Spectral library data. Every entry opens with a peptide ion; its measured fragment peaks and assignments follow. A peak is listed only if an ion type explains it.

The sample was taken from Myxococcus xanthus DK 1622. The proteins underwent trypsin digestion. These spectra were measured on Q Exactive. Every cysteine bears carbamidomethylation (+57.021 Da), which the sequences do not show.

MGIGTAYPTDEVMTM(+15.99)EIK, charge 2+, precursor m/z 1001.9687
143.118 3 internal-GI-CO
147.112 6 y1
159.076 4 internal-GT
171.113 4 internal-GI
189.070 11 b2
212.103 17 internal-GTA-H2O
228.135 4 internal-GIG
230.113 11 internal-GTA
302.154 5 b3
314.132 4 internal-PTD
442.210 4 b5-H2O
503.266 4 a6
513.247 21 b6-H2O
531.258 3 b6
536.271 10 y4
542.246 5 internal-PTDEV
573.326 4 y5-CH4SO
637.321 12 y5
655.304 5 y11^2
666.328 12 a7
676.314 21 b7-H2O
694.321 5 b7
704.368 4 y6-CH4SO
768.364 14 y6
1111.501 4 y9
1212.545 4 y10
1245.605 68 y11-CH4SO
1291.600 4 y11-H2O
1309.602 100 y11
1408.661 17 y12-CH4SO
1472.661 29 y12
Chance of being right: 90%

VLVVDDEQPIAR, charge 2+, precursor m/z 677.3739
101.072 1 imm(Q)
102.055 2 imm(E)
171.149 18 internal-VV-CO
175.119 11 y1
185.165 68 a2
199.144 8 internal-VV
213.160 100 b2
215.103 1 internal-VD
226.119 3 internal-QP
246.156 5 y2
312.228 23 b3
314.171 3 internal-VVD
383.303 1 a4
411.300 1 b4
439.268 3 y4-NH3
456.293 18 y4
567.328 1 y5-NH3
584.352 8 y5
713.395 12 y6
828.420 17 y7
943.447 44 y8
1042.516 45 y9
1141.585 28 y10
1254.672 1 y11
Chance of being right: 99%

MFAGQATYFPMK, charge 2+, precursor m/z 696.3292
101.072 7 imm(Q)
104.053 29 imm(M)
120.081 28 imm(F)
129.066 3 internal-AG
129.102 12 y1-H2O
130.086 8 y1-NH3
136.076 6 imm(Y)
147.113 16 y1
186.087 4 internal-GQ
191.118 6 internal-FA-CO
201.105 6 internal-PM-CO
219.113 6 internal-FA
229.100 7 internal-PM
245.128 2 internal-FP
251.121 100 a2
257.125 9 internal-AGQ
276.133 3 internal-FAG
278.154 7 y2
279.116 32 b2
350.153 11 b3
357.198 3 y3-H2O
375.206 54 y3
404.193 2 internal-FAGQ
484.237 2 y8-H2O^2
522.273 17 y4
685.338 6 y5
786.386 10 y6
857.423 13 y7
968.454 2 y8-NH3
985.482 3 y8
1042.503 13 y9
1113.540 18 y10
1260.609 3 y11
Chance of being right: 99%

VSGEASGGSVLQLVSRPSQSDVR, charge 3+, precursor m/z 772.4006
159.076 8 internal-AS
159.113 16 a2
169.097 3 b2-H2O
175.119 22 y1
187.071 23 internal-GE
187.108 18 b2
201.087 17 internal-EA
226.119 16 b3-H2O
244.129 7 b3
256.093 3 internal-SGE-H2O
257.161 3 y2-NH3
258.109 13 internal-GEA
274.103 22 internal-SGE
274.187 100 y2
345.140 20 internal-SGEA
345.176 6 a4
373.172 9 b4
416.213 3 a5
444.207 2 b5
622.345 7 y11^2
686.369 10 y12^2
742.913 16 y13^2
764.409 7 b16^2
788.388 6 y7
792.443 6 y14^2
835.961 10 y15^2
864.476 25 y16^2
892.984 76 y17^2
927.498 6 y18-H2O^2
936.500 97 y18^2
972.019 76 y19^2
1027.542 3 y20-H2O^2
1036.536 8 y20^2
1037.038 11 y20^2 isotope
1056.050 2 y21-H2O^2
1065.047 32 y21^2
1099.558 2 y22-H2O^2
1108.566 29 y22^2
Chance of being right: 99%

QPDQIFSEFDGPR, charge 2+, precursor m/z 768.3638
120.081 41 imm(F)
158.092 6 y1-NH3
175.119 31 y1
208.108 13 b2-H2O
209.092 7 b2-NH3
213.087 9 internal-PD
226.119 3 b2
244.093 21 internal-DQ
324.122 3 b3-NH3
329.193 100 y3
341.146 24 b3
444.219 10 y4
452.178 30 b4-NH3
565.261 15 b5-NH3
591.291 12 y5
720.333 7 y6
759.352 55 precursor-H2O^2
807.363 30 y7
954.433 45 y8
1067.510 8 y9
1189.507 23 b10-H2O
Chance of being right: 99%